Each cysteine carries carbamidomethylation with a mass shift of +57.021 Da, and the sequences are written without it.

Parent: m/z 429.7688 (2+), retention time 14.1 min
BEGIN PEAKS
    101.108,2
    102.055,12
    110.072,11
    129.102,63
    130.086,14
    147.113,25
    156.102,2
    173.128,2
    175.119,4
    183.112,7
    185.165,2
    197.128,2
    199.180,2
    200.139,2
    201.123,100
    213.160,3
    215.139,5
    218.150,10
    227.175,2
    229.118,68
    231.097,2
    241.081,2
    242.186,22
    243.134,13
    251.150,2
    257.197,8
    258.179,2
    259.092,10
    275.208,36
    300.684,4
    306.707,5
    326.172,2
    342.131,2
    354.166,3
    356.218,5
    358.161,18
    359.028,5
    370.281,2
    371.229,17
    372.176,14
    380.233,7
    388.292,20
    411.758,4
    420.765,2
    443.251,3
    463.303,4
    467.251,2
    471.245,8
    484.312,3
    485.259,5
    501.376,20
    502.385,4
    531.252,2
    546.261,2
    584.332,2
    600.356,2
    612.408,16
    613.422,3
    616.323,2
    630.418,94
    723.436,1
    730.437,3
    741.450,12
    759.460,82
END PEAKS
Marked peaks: y1 +K 147.113, y2 +K 275.208, y3 +I 388.292, y4 +I 501.376, y5 +E 630.418, y6 +E 759.460, y6^2 380.233, b2 +VE 229.118, b3 +E 358.161, b4 +I 471.245, b5 +I 584.332, y1-H2O 129.102, y1-NH3 130.086, y2-H2O 257.197, y2-NH3 258.179, y3-H2O 370.281, y5-H2O 612.408, y5-H2O^2 306.707, y6-H2O 741.450, y6-H2O^2 371.229, a2 201.123, a4 443.251, precursor-H2O^2 420.765, internal-II-CO 199.180, internal-EI-CO 215.139, internal-II 227.175, internal-EE-CO 231.097, internal-EE-H2O 241.081, internal-IK 242.186, internal-EI 243.134, internal-EE 259.092, internal-EEI-H2O 354.166, internal-EII 356.218, internal-EEI 372.176, internal-EIIK 484.312, internal-EEII 485.259, Imm-K 101.108, Imm-E 102.055
First choice: VEEIIKK (secure)
Mods: none
Calculated monoisotopic mass: 857.5222 Da
Precursor error: +1.0 ppm
Share of listed intensity explained: 89%
Cleavages seen: 6 of 6
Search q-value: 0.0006
Observed mass: 857.523 Da
Residues the ladder does not order: none

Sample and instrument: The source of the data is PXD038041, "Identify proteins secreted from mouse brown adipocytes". The sample was obtained from Mus musculus. Serum-free conditioned medium (24 h) concentrated with 3-kDa filter; 10 µg SDS-PAGE, <40 kDa region cut into ten bands, in-gel trypsin digestion; nanoLC-MS/MS on Q Exactive, data-dependent top-15. The sample: strain: immortalized brown preadipocytes; material: conditioned medium of differentiated brown adipocytes; medium: serum-free medium, 24 h; extract: 3-kDa concentrated secreted proteins, in-gel tryptic digest. Proteins were subjected to digestion with trypsin. These spectra were measured on Q Exactive.